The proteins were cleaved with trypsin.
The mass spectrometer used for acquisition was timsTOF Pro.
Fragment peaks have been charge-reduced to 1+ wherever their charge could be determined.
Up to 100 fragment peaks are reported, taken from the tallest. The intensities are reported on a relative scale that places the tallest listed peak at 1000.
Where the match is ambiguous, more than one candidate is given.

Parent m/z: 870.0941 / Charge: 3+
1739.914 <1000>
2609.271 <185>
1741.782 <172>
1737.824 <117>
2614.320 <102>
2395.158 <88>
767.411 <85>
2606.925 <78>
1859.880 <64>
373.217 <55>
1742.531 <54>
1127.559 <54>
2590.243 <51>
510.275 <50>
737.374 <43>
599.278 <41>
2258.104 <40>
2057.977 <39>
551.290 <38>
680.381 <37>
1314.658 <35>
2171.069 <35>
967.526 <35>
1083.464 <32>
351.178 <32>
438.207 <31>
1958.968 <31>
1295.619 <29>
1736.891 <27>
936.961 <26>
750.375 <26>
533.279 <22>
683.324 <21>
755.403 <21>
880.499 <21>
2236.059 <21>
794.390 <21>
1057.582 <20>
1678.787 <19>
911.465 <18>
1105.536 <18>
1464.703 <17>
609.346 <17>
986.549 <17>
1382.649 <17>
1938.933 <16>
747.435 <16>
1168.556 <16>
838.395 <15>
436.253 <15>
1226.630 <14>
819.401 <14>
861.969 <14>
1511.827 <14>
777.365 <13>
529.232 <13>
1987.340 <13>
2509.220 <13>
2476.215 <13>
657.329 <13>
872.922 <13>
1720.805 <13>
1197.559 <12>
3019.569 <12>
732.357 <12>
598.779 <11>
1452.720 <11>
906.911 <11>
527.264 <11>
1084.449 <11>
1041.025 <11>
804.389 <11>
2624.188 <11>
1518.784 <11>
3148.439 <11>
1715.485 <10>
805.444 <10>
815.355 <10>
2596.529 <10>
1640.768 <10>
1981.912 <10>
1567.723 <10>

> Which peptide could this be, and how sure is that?
- NVHSLWGEC(+57.02)LVSVC(+57.02)SLSAVHPTR, probability 99%

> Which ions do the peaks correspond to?
373.22 = y3 +PTR; 510.28 = y4 +H; 609.35 = y5 +V; 680.38 = y6 +A; 767.41 = y7 +S; 880.50 = y8 +L; 967.53 = y9 +S; 1127.56 = y10 +C(+57.02); 1226.63 = y11 +V; 657.33 = y12 2+ +S; 2057.98 = y18; 2171.07 = y19 +L; 2258.10 = y20 +S; 2395.16 = y21 +H; 351.18 = b3 +NVH; 438.21 = b4 +S; 551.29 = b5 +L; 737.37 = b6 +W; 794.39 = b7 +G; 1083.46 = b9 +EC(+57.02); 598.78 = b10 2+ +L; 1295.62 = b11 +V; 1382.65 = b12 +S; 2236.06 = b20; 2476.22 = y22-H2O; 533.28 = b5-H2O; 777.37 = b7-NH3; 683.32 = b12-NH3 2+; 1464.70 = b13-NH3; 732.36 = b13-H2O 2+; 1981.91 = b18-H2O

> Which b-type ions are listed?
b3, b4, b5, b6, b7, b9, b10, b11, b12 and b20.